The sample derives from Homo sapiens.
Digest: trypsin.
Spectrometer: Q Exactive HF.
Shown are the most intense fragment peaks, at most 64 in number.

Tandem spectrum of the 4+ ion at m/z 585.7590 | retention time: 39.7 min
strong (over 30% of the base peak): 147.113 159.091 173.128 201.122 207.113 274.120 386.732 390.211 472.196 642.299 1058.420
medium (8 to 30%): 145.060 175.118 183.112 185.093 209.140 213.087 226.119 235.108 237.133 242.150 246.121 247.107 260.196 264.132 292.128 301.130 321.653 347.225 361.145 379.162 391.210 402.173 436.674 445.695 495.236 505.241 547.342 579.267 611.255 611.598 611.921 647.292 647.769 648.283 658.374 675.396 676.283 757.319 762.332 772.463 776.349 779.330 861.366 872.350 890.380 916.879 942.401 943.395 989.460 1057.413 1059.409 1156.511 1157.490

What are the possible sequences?
GSFSIQYTYHVDANDHDQSR
Chance of being right: 90%

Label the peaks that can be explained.
  175.118 y1
  390.211 y3
  505.241 y4
  642.299 y5
  321.653 y5^2
  757.319 y6
  942.401 y8
  1057.413 y9
  1156.511 y10
  647.292 y11^2
  779.330 y13^2
  145.060 b2
  292.128 b3
  379.162 b4
  274.120 b3-18
  361.145 b4-18
  264.132 a3

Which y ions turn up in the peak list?
y1, y3, y4, y5, y6, y8, y9, y10, y11 and y13.

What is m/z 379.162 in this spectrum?
m/z: 379.162 | Ion: b4 | Description: the first 4 residues (GSFS), charge 1+